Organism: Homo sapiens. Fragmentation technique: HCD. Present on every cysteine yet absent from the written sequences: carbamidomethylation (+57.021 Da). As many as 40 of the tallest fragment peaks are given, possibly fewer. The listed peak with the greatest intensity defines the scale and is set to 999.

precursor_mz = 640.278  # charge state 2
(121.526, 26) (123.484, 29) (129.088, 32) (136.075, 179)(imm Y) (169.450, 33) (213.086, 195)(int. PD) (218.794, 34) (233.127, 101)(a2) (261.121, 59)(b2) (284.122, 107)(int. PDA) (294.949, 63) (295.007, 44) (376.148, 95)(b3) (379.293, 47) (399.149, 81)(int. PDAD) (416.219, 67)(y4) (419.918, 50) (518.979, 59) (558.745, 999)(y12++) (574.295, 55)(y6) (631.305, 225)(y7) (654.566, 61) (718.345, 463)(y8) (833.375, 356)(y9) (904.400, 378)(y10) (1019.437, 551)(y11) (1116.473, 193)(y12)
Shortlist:
1) YPDADSGSASGPR | 99%
Protein: Interleukin-12 receptor subunit beta-1 (IL12RB1, P42701)
Taxon: Homo sapiens
Observed mass: 1278.541 Da